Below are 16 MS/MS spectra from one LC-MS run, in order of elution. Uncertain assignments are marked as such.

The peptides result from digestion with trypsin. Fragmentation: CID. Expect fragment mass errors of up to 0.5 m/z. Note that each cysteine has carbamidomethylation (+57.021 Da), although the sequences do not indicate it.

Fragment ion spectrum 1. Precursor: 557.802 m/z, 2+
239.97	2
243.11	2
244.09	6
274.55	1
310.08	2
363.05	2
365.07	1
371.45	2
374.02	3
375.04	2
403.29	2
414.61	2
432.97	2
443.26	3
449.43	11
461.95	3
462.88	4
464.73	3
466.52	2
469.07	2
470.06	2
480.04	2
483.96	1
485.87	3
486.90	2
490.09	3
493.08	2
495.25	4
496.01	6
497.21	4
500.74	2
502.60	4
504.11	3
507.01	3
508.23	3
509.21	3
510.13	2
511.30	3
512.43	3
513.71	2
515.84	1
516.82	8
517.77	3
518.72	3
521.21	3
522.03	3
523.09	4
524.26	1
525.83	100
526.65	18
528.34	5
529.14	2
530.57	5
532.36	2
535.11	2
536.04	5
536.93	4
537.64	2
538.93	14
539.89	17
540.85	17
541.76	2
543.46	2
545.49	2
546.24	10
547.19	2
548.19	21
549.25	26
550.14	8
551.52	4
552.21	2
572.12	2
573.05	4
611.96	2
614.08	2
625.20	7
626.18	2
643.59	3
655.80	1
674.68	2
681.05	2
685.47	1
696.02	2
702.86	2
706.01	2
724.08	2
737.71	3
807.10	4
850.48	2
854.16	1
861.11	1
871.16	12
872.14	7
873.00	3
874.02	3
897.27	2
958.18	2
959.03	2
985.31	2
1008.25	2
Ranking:
* RPIEEVM[Oxidation]PK (50%)
Neutral mass: 1113.589 Da
What each peak is:
  244.09 y2
  374.02 y3-NH3
  490.09 y4
  496.01 b4
  625.20 b5
  626.18 b5 M+1
  871.16 b7
  872.14 b7 M+1

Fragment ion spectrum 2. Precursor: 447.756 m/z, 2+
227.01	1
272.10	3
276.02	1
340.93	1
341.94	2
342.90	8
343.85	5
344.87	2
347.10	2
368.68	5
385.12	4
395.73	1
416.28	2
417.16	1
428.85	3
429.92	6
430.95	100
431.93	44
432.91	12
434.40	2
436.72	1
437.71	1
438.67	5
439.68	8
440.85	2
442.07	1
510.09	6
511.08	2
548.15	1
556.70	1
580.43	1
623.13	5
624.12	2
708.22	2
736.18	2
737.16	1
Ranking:
* SAILYATR (75%)
Neutral mass: 893.497 Da
What each peak is:
  272.10 b3
  368.68 y6(2+)
  385.12 b4
  438.67 parent-H2O(2+)
  510.09 y4
  511.08 y4 M+1
  623.13 y5
  624.12 y5 M+1

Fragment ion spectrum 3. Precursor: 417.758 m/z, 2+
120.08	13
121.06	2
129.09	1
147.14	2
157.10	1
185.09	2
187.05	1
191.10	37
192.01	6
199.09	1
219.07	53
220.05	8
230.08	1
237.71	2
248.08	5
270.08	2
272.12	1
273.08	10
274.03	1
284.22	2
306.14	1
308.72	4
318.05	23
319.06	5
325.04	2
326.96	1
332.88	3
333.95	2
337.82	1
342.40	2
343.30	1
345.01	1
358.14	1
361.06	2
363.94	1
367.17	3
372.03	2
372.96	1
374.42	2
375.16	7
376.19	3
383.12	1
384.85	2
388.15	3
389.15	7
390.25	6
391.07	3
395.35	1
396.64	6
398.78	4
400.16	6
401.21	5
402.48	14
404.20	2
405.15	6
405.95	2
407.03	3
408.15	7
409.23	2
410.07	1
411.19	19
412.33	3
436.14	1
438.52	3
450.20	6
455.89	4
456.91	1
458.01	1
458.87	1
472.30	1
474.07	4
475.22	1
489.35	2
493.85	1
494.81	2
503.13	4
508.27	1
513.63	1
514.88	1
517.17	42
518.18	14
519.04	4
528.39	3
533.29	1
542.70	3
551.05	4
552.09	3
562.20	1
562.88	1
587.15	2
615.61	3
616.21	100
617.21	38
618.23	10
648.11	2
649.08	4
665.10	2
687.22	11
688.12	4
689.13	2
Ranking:
* FAVVGLTK (70%)
Neutral mass: 833.501 Da
What each peak is:
  191.10 a2
  219.07 b2
  248.08 y2
  318.05 b3
  361.06 y3
  474.07 b5
  475.22 b5 M+1
  517.17 y5
  518.18 y5 M+1
  616.21 y6
  617.21 y6 M+1
  687.22 y7

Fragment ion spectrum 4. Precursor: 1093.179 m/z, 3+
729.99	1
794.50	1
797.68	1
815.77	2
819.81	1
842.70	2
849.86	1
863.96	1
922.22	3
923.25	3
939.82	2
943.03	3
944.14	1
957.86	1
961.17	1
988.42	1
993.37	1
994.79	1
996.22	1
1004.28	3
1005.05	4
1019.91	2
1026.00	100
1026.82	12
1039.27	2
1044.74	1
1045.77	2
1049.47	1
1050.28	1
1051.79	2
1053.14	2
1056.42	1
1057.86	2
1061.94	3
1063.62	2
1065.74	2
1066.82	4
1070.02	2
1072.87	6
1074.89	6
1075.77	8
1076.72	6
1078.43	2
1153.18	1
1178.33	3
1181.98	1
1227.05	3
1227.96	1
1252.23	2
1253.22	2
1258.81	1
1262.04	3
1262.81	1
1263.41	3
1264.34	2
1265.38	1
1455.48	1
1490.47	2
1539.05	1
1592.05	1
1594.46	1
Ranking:
* AIPPGGVYPAKDHCSQCGLCDTYYIAHVK (40%)
* ESPSSPDIMGEPLGTESKSTTNNVLCNGVEK (10%)
Another sequence also explains some of the peaks.
Neutral mass: 3276.515 Da
What each peak is (top candidate):
  1005.05 b19(2+)
  1026.00 y27-H2O(3+)
  1075.77 b20-H2O(2+)
  1178.33 y19(2+)
  1253.22 y21-H2O(2+)
  1262.04 y21(2+)

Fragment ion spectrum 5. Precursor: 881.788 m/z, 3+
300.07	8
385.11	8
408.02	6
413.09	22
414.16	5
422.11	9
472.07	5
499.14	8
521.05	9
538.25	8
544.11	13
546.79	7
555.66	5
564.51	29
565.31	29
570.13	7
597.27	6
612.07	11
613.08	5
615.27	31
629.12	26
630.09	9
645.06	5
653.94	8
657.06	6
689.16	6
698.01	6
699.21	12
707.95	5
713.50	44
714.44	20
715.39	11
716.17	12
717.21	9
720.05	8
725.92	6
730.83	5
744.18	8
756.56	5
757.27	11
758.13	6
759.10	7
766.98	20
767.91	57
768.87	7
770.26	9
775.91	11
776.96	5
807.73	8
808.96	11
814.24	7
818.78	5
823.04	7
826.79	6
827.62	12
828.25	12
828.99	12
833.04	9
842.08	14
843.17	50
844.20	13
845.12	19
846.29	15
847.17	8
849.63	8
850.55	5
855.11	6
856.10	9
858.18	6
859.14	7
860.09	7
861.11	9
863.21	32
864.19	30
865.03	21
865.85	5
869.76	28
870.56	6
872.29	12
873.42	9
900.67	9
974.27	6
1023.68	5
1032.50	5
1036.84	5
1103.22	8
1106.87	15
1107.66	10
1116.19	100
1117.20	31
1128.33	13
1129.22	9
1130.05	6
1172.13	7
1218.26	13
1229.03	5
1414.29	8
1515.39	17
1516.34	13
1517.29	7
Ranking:
* SVLIPSTGSTSTSPVTPSTPTTPNSAR (99%)
Theoretical neutral mass: 2642.3399 Da
Matched intensity: 34%
Backbone bonds with an ion: 12 of 26
Neutral mass: 2642.342 Da
Order not fixed by the main ion series: S1-V2, P5-S6, T7-S11, P14-V15, P17-T19, P20-T21, P23-R27
What each peak is:
  300.07 b3
  413.09 b4
  414.16 b4 M+1
  544.11 y5
  564.51 y11(2+)
  597.27 b6
  615.27 y12(2+)
  645.06 y6
  713.50 y14(2+)
  757.27 y15(2+)
  807.73 y16(2+)
  843.17 y8
  844.20 y8 M+1
  900.67 b19(2+)
  1023.68 y21(2+)
  1116.19 y23(2+)
  1128.33 y11
  1129.22 y11 M+1
  1218.26 b13
  1229.03 y25(2+)
  1515.39 b16
  1516.34 b16 M+1

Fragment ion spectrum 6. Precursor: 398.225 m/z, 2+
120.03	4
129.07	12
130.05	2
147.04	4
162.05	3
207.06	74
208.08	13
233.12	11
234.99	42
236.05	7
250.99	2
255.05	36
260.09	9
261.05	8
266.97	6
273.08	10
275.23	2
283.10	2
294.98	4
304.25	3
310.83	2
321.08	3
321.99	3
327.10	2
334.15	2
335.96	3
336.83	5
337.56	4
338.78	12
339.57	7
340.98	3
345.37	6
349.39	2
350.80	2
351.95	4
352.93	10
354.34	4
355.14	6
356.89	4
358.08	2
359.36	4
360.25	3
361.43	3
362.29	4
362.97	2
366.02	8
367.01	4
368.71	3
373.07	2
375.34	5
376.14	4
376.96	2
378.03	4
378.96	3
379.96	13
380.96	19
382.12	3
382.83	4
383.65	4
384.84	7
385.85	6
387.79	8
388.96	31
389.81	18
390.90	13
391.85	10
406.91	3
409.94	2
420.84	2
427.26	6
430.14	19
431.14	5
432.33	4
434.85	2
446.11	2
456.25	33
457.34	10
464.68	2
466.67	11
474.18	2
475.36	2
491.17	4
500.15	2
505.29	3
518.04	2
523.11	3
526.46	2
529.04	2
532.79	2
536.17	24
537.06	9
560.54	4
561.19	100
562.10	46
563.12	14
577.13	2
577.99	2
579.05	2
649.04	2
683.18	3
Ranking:
* SFMGILK (75%)
Neutral mass: 794.435 Da
What each peak is:
  120.03 imm F
  129.07 y1-H2O
  147.04 y1
  207.06 a2
  234.99 b2
  260.09 y2
  366.02 b3
  388.96 parent-H2O(2+)
  430.14 y4
  431.14 y4 M+1
  536.17 b5
  537.06 b5 M+1
  561.19 y5
  562.10 y5 M+1

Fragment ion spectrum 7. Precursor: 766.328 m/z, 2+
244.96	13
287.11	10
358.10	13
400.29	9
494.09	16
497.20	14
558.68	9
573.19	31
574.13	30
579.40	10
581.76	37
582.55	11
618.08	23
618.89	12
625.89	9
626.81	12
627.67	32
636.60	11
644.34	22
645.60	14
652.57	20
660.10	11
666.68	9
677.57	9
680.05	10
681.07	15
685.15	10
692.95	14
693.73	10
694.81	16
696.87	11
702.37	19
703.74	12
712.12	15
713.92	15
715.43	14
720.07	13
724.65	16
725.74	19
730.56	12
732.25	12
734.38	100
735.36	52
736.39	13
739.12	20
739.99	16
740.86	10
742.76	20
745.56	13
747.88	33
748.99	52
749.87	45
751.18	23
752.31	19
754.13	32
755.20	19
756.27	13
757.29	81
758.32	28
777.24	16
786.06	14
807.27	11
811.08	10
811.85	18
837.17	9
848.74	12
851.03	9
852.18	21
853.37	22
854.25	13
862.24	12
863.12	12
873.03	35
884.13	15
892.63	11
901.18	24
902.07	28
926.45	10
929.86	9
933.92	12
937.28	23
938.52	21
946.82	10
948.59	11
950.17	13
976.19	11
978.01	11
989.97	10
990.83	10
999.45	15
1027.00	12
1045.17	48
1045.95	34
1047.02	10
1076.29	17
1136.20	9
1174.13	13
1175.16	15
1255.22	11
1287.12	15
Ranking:
* M[Oxidation]PLEDSYWESMK (90%)
Theoretical neutral mass: 1530.6371 Da
Matched intensity: 10%
Backbone bonds with an ion: 5 of 11
Neutral mass: 1530.641 Da
Order not fixed by the main ion series: D5-W8, E9-K12
What each peak is:
  244.96 b2
  358.10 b3
  494.09 y4
  692.95 y11(2+)
  757.29 parent-H2O(2+)
  1045.17 y8

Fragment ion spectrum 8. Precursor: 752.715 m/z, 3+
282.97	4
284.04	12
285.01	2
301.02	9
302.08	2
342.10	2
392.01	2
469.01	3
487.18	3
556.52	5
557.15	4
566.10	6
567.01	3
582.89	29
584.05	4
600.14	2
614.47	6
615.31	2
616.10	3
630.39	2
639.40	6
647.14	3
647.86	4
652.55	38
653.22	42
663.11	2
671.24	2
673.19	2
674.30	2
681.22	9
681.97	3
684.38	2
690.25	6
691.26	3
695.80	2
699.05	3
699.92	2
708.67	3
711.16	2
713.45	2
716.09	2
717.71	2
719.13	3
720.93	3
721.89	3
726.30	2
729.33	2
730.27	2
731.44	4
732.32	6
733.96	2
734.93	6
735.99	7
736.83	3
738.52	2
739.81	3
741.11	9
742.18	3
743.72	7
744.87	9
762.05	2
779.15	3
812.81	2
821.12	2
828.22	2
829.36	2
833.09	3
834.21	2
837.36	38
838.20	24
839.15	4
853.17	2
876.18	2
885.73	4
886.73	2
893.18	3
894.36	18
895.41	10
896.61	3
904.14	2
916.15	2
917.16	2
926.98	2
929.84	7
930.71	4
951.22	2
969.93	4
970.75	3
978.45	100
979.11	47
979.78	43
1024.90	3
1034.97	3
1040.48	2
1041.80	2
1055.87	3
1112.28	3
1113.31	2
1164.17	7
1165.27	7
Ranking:
* WNPANPSKPELENYEINLK (95%)
Theoretical neutral mass: 2255.1222 Da
Matched intensity: 37%
Backbone bonds with an ion: 5 of 18
Neutral mass: 2255.123 Da
Order not fixed by the main ion series: W1-N2, P3-A4, P6-K8, P9-E15, I16-K19
What each peak is:
  284.04 b2-NH3
  301.02 b2
  487.18 y4
  582.89 b5
  584.05 b5 M+1
  652.55 y17(3+)
  681.22 y11(2+)
  837.36 y14(2+)
  894.36 y15(2+)
  978.45 y17(2+)

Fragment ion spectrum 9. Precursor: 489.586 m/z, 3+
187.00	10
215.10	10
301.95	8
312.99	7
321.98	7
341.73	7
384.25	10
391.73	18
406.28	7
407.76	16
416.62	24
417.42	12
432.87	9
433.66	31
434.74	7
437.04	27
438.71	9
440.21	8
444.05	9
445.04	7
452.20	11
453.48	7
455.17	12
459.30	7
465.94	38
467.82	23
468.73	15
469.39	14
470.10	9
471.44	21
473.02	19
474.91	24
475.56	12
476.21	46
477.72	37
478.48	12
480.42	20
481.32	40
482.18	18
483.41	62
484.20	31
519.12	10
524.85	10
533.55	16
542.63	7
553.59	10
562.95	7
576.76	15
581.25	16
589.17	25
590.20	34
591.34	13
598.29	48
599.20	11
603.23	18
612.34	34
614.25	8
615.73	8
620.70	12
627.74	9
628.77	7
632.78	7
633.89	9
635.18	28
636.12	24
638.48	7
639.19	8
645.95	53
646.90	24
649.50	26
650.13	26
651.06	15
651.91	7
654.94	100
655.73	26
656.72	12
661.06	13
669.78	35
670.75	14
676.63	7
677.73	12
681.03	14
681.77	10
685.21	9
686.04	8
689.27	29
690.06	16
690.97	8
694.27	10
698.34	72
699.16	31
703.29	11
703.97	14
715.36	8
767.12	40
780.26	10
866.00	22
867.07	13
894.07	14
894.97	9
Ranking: no confident match
Neutral mass: 1465.736 Da

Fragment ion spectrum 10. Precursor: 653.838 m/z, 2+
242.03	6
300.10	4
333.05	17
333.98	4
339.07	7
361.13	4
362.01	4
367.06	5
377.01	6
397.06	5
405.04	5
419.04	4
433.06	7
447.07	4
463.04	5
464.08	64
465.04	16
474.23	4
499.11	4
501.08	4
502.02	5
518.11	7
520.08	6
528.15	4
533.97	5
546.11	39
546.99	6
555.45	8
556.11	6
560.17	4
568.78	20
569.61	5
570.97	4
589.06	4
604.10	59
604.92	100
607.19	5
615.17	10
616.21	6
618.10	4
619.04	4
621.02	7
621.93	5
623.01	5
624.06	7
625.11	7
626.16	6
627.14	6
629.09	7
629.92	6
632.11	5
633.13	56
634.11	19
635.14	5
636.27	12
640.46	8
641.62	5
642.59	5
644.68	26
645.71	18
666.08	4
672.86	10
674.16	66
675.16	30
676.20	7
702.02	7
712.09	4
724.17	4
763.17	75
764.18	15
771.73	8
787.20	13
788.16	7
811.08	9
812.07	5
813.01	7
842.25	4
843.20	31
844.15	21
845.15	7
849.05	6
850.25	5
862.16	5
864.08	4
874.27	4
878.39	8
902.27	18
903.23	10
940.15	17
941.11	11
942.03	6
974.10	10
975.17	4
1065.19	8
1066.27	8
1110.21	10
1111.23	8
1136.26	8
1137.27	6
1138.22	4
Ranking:
* VPGIESVYEWK (50%)
Neutral mass: 1305.661 Da
What each peak is:
  333.05 y2
  339.07 a4
  367.06 b4
  604.10 y10(2+)
  644.68 parent-H2O(2+)
  724.17 y5
  811.08 y6
  812.07 y6 M+1
  940.15 y7
  941.11 y7 M+1
  974.10 b9
  975.17 b9 M+1
  1110.21 y9
  1111.23 y9 M+1

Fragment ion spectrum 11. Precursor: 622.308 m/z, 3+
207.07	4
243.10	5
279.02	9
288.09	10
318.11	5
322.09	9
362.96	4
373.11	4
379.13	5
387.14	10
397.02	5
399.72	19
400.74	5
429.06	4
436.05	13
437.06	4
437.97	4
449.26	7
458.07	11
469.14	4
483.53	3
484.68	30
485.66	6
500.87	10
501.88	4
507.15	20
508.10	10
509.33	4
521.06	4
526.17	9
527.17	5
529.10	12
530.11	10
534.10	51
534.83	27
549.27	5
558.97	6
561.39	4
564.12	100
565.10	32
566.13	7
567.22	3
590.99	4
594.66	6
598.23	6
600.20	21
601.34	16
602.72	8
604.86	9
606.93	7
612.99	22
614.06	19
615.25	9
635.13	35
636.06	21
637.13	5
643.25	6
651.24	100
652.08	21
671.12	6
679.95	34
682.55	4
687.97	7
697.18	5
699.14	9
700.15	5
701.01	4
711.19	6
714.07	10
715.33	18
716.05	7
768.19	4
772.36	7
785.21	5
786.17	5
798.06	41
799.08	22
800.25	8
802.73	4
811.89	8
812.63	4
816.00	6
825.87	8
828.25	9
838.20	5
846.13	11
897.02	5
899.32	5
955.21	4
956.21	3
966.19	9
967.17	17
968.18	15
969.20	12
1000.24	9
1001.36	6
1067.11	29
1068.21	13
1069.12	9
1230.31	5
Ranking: not identified
Neutral mass: 1863.902 Da

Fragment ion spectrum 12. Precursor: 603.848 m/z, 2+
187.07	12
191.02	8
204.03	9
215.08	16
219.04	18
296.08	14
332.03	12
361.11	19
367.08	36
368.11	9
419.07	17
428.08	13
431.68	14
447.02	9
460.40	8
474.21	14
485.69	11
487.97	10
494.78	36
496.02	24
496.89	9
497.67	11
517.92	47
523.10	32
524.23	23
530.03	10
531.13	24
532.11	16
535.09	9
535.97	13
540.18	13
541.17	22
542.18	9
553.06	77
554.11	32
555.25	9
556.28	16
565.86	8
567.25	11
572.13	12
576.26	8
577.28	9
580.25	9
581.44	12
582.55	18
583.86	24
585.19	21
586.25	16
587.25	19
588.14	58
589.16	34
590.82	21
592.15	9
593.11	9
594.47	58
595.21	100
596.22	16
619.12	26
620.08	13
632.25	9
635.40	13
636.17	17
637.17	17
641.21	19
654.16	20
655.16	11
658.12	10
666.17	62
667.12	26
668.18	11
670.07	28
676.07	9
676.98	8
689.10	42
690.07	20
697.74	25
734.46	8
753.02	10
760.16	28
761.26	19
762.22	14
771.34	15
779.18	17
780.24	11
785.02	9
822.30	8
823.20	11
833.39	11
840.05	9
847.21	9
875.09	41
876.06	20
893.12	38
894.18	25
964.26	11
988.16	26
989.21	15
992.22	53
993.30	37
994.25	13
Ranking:
* ITVNLIWYGK (75%)
* LTVNLIWYGK (20%)
These differ only by I and L, which have the same mass.
Neutral mass: 1205.681 Da
What each peak is (top candidate):
  187.07 a2 or y2-NH3
  204.03 y2
  215.08 b2
  296.08 b3-H2O
  367.08 y3
  368.11 y3 M+1
  428.08 b4
  523.10 b5-H2O
  535.09 y4-H2O
  541.17 b5
  542.18 b5 M+1
  553.06 y4
  554.11 y4 M+1
  594.47 parent-H2O(2+)
  636.17 b6-H2O
  637.17 b6-NH3
  654.16 b6
  666.17 y5
  667.12 y5 M+1
  779.18 y6
  780.24 y6 M+1
  822.30 b7-H2O
  893.12 y7
  894.18 y7 M+1
  992.22 y8
  993.30 y8 M+1

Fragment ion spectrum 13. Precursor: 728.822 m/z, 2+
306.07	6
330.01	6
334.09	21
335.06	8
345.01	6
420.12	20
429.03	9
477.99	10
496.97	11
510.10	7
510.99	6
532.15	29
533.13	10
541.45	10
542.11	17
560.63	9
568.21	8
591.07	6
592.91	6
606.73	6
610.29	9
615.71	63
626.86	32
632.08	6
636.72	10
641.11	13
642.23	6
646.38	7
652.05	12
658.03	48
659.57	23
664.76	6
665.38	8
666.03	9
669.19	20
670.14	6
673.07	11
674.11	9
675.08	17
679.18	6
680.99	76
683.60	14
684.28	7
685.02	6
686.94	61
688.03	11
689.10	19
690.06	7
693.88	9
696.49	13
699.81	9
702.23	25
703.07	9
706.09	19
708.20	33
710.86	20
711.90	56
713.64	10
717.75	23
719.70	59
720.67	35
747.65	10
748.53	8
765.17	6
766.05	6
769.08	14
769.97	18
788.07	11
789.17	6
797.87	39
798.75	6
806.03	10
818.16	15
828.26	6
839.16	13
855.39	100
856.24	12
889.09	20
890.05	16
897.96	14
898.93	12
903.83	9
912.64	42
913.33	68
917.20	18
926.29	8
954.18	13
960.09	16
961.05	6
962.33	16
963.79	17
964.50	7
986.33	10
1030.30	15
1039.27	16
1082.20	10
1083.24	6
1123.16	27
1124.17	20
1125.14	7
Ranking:
* FWYATDYGMFR (50%)
Neutral mass: 1455.629 Da
What each peak is:
  306.07 a2
  334.09 b2
  496.97 b3
  510.10 y4
  568.21 b4
  669.19 b5
  670.14 b5 M+1
  673.07 y5
  719.70 parent-H2O(2+)
  788.07 y6
  789.17 y6 M+1
  889.09 y7
  960.09 y8
  961.05 y8 M+1
  986.33 b8-H2O
  1123.16 y9
  1124.17 y9 M+1

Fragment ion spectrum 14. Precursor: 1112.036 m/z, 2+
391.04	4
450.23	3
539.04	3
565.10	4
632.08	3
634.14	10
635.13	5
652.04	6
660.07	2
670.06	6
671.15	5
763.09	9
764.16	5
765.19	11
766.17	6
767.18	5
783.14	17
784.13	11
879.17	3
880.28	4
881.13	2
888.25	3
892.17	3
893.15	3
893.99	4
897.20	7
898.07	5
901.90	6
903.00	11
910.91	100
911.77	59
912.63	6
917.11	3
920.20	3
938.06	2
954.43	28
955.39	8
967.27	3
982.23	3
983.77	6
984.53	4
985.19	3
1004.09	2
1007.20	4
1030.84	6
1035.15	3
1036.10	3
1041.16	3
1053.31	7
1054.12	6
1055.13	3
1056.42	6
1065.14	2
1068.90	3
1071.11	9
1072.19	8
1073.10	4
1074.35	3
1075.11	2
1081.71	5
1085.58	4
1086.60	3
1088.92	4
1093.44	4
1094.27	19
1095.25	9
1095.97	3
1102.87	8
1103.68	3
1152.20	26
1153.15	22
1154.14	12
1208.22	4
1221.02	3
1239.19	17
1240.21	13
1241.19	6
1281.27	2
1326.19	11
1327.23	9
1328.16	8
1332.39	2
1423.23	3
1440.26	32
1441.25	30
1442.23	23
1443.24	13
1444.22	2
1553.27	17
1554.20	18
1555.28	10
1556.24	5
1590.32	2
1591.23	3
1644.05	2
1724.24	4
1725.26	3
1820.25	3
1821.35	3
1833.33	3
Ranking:
* LSDSPGLINSSPYEEGWMIK (99%)
Theoretical neutral mass: 2222.0565 Da
Matched intensity: 55%
Backbone bonds with an ion: 11 of 19
Neutral mass: 2222.057 Da
Order not fixed by the main ion series: L1-D3, P5-L7, P12-Y13, G16-W17, M18-K20
What each peak is:
  391.04 y3
  539.04 b6-H2O
  634.14 y5
  635.13 y5 M+1
  652.04 b7-H2O
  670.06 b7
  763.09 y6
  764.16 y6 M+1
  765.19 b8-H2O
  766.17 b8-H2O M+1
  783.14 b8
  784.13 b8 M+1
  879.17 b9-H2O
  892.17 y7
  897.20 b9
  898.07 b9 M+1
  910.91 y16(2+)
  954.43 y17(2+)
  967.27 b10-NH3
  1053.31 b11-H2O
  1071.11 b11
  1102.87 parent-H2O(2+)
  1152.20 y9
  1153.15 y9 M+1
  1239.19 y10
  1240.21 y10 M+1
  1326.19 y11
  1327.23 y11 M+1
  1423.23 y12-NH3
  1440.26 y12
  1441.25 y12 M+1
  1553.27 y13
  1554.20 y13 M+1

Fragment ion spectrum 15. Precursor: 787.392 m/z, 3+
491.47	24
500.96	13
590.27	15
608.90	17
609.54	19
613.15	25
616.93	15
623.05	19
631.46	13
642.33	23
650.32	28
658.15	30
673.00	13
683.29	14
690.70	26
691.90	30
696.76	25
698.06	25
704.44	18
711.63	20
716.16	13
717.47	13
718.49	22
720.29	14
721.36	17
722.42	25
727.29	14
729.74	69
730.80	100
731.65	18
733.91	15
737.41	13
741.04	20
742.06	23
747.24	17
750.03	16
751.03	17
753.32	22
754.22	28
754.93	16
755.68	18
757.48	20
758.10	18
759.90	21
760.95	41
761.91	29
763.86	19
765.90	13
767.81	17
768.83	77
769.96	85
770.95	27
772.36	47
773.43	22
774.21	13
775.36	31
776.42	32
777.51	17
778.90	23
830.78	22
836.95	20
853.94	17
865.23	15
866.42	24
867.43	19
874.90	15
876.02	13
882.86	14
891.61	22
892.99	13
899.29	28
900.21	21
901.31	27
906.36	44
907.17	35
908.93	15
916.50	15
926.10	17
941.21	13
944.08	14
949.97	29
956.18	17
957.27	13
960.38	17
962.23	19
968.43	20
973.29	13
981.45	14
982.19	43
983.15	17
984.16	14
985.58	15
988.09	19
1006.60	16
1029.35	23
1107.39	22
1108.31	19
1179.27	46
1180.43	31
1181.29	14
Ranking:
* GINFLM[Oxidation]GDLDASQGALQYFGVK (60%)
Neutral mass: 2359.154 Da
What each peak is:
  718.49 b14(2+)
  956.18 b18(2+) or y18-H2O(2+)

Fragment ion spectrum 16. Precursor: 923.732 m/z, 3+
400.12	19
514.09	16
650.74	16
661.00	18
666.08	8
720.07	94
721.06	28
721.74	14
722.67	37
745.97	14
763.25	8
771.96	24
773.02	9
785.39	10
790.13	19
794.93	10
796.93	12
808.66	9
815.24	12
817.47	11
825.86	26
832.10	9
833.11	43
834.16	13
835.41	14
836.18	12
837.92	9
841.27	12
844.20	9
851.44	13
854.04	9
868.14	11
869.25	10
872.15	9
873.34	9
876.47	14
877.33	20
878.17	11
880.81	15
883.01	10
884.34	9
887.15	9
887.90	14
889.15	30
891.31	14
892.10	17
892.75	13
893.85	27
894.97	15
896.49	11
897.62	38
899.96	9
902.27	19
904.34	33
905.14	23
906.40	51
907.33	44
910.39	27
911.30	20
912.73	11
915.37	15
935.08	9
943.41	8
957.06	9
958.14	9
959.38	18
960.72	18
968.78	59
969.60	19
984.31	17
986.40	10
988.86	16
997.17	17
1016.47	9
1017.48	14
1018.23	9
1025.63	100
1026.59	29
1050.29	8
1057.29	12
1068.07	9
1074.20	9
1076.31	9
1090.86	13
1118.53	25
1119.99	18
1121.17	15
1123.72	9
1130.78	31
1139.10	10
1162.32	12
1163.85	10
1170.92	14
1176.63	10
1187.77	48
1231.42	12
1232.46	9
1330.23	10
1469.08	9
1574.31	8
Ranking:
* DQSSFNDYYSDM[Oxidation]PWLALPFGDER (90%)
Theoretical neutral mass: 2768.1701 Da
Matched intensity: 25%
Backbone bonds with an ion: 7 of 22
Neutral mass: 2768.174 Da
Order not fixed by the main ion series: D1-S4, F5-Y8, Y9-M12, P13-W14, P18-R23
What each peak is:
  650.74 y11(2+)
  720.07 y6
  721.06 y6 M+1
  815.24 y7-H2O
  833.11 y7
  834.16 y7 M+1
  904.34 y8
  905.14 y8 M+1
  957.06 b8
  968.78 b16(2+)
  1017.48 y9
  1025.63 b17(2+)
  1176.63 y19(2+)